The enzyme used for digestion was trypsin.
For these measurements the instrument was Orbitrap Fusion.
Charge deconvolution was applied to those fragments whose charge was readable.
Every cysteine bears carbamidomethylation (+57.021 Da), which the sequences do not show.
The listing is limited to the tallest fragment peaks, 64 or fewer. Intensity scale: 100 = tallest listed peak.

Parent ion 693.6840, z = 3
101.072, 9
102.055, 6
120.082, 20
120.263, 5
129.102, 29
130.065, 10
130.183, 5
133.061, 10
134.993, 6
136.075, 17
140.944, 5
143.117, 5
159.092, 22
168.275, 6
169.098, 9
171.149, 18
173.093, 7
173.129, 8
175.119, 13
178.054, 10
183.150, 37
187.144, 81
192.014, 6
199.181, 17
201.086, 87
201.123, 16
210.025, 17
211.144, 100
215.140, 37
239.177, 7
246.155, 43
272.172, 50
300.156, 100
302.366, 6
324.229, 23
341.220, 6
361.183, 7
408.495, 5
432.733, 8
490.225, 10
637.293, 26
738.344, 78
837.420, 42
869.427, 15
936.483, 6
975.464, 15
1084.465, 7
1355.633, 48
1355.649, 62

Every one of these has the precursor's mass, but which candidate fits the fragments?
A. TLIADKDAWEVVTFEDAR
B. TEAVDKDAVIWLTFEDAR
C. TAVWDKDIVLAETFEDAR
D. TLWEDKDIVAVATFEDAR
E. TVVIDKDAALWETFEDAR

A, that is, TLIADKDAWEVVTFEDAR. b and y ions with a match: 9 for A, 6 for B, 7 for C, 7 for D and 7 for E.

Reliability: 0.99
Ions assigned: 300.16 int(IAD) | 187.14 a2 | 738.34 y6 | 246.16 y2 | 837.42 y7 | 215.14 b2 | 637.29 y5 | 159.09 Imm-W | 120.08 Imm-F | 175.12 y1 | 490.23 y4 | 361.18 y3 | 936.48 y8 | 102.06 Imm-E